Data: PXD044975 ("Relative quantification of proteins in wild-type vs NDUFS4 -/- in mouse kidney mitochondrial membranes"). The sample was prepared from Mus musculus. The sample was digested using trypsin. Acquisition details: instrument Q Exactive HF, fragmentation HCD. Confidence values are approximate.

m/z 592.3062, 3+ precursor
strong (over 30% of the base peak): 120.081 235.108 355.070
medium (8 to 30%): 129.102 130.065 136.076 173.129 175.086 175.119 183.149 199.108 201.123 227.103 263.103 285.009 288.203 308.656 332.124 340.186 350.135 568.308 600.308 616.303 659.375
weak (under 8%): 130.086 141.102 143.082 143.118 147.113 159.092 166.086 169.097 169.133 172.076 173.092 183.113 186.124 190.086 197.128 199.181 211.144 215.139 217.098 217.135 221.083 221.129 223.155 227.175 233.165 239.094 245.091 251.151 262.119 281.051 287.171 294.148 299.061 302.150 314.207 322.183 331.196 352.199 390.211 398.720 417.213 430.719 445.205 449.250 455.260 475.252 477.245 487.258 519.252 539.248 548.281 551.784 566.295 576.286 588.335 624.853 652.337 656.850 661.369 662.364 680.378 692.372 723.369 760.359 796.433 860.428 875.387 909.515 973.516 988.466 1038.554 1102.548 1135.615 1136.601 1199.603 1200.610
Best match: DFSLLPELHALSTGM(ox)K
ID confidence: 0.99
Not ruled out: nothing close
Modified residues: oxidation on M15; Elemental formula: C79H127N19O25S; Cleavages seen: 12 of 15; Organism: Mus musculus; Neutral mass: 1773.897 Da; Order taken from the database: D1-F2, S12-G14
Peak labels:
  147.113 y1 +K
  294.148 y2 +M(ox)
  539.248 y5 +STG
  652.337 y6 +L
  723.369 y7 +A
  860.428 y8 +H
  430.719 y8^2
  973.516 y9 +L
  487.258 y9^2
  1102.548 y10 +E
  551.784 y10^2
  1199.603 y11 +P
  600.308 y11^2
  656.850 y12^2 +L
  263.103 b2 +DF
  350.135 b3 +S
  129.102 y1-H2O
  130.086 y1-NH3
  287.171 y3-CH4SO
  475.252 y5-CH4SO
  588.335 y6-CH4SO
  659.375 y7-CH4SO
  796.433 y8-CH4SO
  398.720 y8-CH4SO^2
  909.515 y9-CH4SO
  455.260 y9-CH4SO^2
  1038.554 y10-CH4SO
  1135.615 y11-CH4SO
  568.308 y11-CH4SO^2
  624.853 y12-CH4SO^2
  245.091 b2-H2O
  332.124 b3-H2O
  445.205 b4-H2O
  235.108 a2
  314.207 internal SLL
  340.186 internal LPE
  477.245 internal PELH
  548.281 internal PELHA
  661.369 internal PELHAL
  120.081 immonium F
  1200.610 y11 iso1